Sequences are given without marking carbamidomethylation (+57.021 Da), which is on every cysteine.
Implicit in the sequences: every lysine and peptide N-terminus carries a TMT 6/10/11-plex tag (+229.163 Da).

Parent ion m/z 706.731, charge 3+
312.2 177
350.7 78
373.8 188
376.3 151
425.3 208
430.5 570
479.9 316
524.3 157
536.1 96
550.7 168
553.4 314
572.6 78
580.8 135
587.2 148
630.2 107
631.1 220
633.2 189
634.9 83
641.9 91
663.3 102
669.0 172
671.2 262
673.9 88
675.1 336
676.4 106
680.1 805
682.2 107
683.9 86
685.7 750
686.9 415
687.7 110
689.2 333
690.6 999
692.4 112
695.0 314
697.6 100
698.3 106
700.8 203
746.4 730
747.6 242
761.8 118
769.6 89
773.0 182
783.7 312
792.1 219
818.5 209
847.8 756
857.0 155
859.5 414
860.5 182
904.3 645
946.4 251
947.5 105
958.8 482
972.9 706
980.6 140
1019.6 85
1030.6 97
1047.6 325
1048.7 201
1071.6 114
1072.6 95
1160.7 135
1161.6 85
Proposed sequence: GGSPFAIVITQQHQIHR
Confidence: very high
Other possibilities: none found
Formula: C92[13C]4H153N28[15N]O25; Calculated mass: 2117.1697 Da; Share of listed intensity explained: 53%; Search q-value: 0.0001; From protein: Nuclear receptor coactivator 5 (NCOA5, Q9HCD5); Residues: 248-264; Protein's organism: Homo sapiens; Observed mass: 2117.171 Da
Fragment assignments:
312.2 y2
425.3 y3
479.9 b8 2+
524.3 y8 2+
553.4 y4
572.6 y9-NH3 2+
580.8 y9 2+
587.2 b10 2+
641.9 b11-H2O 2+
690.6 y5
700.8 prec-H2O 3+
746.4 b6
747.6 b6 isotope
783.7 b13 2+
818.5 y6
847.8 b14 2+
859.5 b7
860.5 b7 isotope
904.3 b15 2+
946.4 y7
947.5 y7 isotope
972.9 b16 2+
1030.6 y8-NH3
1047.6 y8
1048.7 y8 isotope
1071.6 b9
1072.6 b9 isotope
1160.7 y9
1161.6 y9 isotope

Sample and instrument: The sample derives from Homo sapiens. Recorded for this sample: material: cells; health: high grade serous ovarian cancer; extract: acetyl-lysine peptide enrichment (acetylome); multiplexed conditions: cell line pairs (platinum-sensitive and resistant), carboplatin 8 h, 24 h or vehicle, plus bridge channel. Digestion enzyme: trypsin. The mass spectrometer used was Orbitrap Fusion, with CID as the fragmentation method. MS2 resolution: low (0.5 m/z tolerance).